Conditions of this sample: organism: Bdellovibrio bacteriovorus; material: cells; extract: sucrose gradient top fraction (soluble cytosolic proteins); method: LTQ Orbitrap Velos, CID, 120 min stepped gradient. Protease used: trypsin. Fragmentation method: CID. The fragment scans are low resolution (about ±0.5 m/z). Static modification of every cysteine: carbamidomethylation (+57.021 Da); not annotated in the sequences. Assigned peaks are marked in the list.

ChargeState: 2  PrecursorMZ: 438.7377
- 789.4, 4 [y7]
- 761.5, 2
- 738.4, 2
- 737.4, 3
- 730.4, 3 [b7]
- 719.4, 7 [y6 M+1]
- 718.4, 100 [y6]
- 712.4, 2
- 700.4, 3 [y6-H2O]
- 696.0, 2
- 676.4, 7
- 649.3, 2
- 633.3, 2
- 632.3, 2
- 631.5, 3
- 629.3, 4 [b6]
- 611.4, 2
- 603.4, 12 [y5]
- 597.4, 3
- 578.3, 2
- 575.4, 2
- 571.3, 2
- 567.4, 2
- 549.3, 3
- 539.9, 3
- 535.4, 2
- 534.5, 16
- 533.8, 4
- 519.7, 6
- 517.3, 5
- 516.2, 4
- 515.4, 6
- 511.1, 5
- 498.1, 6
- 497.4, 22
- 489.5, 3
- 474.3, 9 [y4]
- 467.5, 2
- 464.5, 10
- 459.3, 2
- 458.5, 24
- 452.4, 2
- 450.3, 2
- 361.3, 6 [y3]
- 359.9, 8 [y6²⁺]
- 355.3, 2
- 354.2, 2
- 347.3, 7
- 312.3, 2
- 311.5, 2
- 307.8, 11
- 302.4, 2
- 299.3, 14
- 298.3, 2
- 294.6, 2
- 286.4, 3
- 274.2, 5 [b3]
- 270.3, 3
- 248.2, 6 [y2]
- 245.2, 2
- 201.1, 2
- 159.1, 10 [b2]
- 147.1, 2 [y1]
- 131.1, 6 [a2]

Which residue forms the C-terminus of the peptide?
It is lysine (K).

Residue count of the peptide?
It contains 8 residues.

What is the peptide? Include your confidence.
SADEIITK
Probability correct: 0.99

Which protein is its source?
Sco1/SenC family protein (Bd3223, Q6MID8, Bdellovibrio bacteriovorus), residues 202 to 209.

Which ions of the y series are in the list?
y1, y2, y3, y4, y5, y6 and y7.

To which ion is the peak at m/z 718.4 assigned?
m/z 718.4 is y6: the last 6 residues (DEIITK), charge 1+.